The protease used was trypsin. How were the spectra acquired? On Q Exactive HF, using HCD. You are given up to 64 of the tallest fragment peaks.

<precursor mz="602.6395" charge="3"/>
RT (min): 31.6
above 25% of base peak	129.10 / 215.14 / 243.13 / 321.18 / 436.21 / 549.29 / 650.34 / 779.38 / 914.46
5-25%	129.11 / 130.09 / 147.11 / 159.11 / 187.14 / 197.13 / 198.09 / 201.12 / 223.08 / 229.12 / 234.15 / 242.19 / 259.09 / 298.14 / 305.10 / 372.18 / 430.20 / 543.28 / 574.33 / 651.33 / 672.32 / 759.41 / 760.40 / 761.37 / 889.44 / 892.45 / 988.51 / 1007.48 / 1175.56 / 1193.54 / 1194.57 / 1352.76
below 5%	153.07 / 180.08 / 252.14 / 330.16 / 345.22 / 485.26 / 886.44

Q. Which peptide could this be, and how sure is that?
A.
1. LEELKGEDIETLDSSK (0.99)

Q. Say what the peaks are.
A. 129.10 y1-H2O+, 130.09 y1-NH3+, 147.11 y1+, 201.12 internal DI-CO, 215.14 a2+, 229.12 internal DI, 234.15 y2+, 242.19 internal LK, 243.13 b2+, 259.09 internal EE, 321.18 y3+, 330.16 internal TLD, 372.18 b3+, 436.21 y4+, 485.26 b4+, 549.29 y5+, 650.34 y6+, 761.37 y7-H2O+, 779.38 y7+, 914.46 b8+, 1007.48 y9+, 1175.56 y11-H2O+, 1193.54 y11+